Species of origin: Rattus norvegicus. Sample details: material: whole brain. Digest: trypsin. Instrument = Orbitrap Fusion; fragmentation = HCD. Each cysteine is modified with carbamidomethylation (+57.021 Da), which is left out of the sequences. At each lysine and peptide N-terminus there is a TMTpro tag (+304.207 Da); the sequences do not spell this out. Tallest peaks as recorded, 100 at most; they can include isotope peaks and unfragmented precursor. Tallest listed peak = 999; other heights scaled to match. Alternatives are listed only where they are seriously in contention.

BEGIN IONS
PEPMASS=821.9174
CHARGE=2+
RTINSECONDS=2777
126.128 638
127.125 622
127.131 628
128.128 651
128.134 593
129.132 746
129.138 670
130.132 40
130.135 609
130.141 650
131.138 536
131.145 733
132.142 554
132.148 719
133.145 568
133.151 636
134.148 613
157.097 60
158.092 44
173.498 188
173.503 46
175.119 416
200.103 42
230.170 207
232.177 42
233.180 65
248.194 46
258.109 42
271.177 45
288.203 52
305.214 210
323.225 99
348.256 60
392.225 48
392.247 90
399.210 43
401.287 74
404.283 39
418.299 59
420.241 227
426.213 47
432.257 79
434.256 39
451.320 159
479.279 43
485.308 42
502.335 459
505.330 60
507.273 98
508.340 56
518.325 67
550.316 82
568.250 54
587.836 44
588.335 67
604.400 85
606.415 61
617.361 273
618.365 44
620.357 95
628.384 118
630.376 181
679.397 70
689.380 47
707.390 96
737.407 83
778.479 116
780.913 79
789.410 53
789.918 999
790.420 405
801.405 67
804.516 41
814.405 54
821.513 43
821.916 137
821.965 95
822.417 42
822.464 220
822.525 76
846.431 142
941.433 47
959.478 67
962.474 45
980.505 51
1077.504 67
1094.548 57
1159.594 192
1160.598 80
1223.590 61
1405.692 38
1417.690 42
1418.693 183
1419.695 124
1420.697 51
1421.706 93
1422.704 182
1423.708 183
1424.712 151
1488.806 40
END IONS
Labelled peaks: {"175.119": "y1 +R", "288.203": "y2 +L", "401.287": "y3 +L", "502.335": "y4 +T", "617.361": "y5 +D", "789.410": "y7 +GD", "1223.590": "y11", "420.241": "b1 +D", "507.273": "b2 +S", "620.357": "b3 +L", "707.390": "b4 +S", "158.092": "y1-NH3", "271.177": "y2-NH3", "485.308": "y4-NH3", "959.478": "y9-CH4SO", "1159.594": "y11-CH4SO", "689.380": "b4-H2O", "962.474": "b7-CH4SO", "1077.504": "b8-CH4SO", "392.247": "a1", "479.279": "a2", "679.397": "a4", "789.918": "p-CH4SO^2", "821.916": "p^2", "305.214": "intact tag", "126.128": "tag reporter", "127.125": "tag reporter", "127.131": "tag reporter", "128.128": "tag reporter", "128.134": "tag reporter", "129.132": "tag reporter", "129.138": "tag reporter", "130.132": "tag reporter", "130.135": "tag reporter", "130.141": "tag reporter", "131.138": "tag reporter", "131.145": "tag reporter", "132.142": "tag reporter", "132.148": "tag reporter", "133.145": "tag reporter", "133.151": "tag reporter", "134.148": "tag reporter", "618.365": "y5 M+1", "790.420": "p-CH4SO^2 M+1", "822.417": "p^2 M+1", "1160.598": "y11-CH4SO M+1"}
Hits:
* DSLSM(ox)GDDTLLR | 0.99
Elemental formula: C61[13C]7H116N16[15N]2O26S | Explained intensity: 76% | Taxon: Rattus norvegicus | Neutral mass: 1641.820 Da | Residues whose order the peaks leave open: G6-D7